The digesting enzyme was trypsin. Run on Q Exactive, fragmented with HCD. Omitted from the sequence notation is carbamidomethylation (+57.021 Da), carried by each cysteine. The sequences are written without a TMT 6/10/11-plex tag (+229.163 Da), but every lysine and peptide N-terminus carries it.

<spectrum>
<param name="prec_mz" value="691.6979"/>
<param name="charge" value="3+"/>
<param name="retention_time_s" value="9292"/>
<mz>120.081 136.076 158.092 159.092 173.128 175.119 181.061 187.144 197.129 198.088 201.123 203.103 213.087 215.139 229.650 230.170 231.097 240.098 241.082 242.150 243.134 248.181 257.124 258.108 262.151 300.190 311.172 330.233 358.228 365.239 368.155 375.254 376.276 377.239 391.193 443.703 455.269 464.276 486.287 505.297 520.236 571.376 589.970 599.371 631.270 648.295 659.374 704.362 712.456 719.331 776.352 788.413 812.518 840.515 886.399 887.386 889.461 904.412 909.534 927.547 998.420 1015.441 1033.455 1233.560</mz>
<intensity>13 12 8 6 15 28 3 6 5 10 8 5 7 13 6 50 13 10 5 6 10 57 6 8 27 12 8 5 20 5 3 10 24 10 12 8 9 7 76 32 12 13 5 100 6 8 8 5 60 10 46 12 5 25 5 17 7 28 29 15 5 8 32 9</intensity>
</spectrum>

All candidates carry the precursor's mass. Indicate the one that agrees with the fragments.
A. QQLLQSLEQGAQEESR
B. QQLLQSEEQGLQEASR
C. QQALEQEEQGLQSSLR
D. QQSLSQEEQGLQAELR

Selected: A, QQLLQSLEQGAQEESR. The counts of b and y ions that match are 16 for A, 9 for B, 3 for C and 3 for D.

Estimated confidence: 99%
Peak assignments: b3 (599.371), b2 (486.287), b4 (712.456), cleaved tag (230.170), y7 (776.352), y9 (1033.455), b6-18 (909.534), y8 (904.412), y1 (175.119), y2 (262.151), b5 (840.515), b1 (358.228), y8-17 (887.386), internal SL-28 (173.128), b6 (927.547), a3 (571.376), internal LE-28 (215.139), y3 (391.193), y4 (520.236), internal LE (243.134), internal EQ-18 (240.098), y6 (719.331), y11 (1233.560), y1-17 (158.092), y5 (648.295), internal EQ (258.108), y9-18 (1015.441), internal SL (201.123), y8-18^2 (443.703), internal QL (242.150), internal QGA (257.124), y5-17 (631.270), a5 (812.518), a1 (330.233), y8-18 (886.399)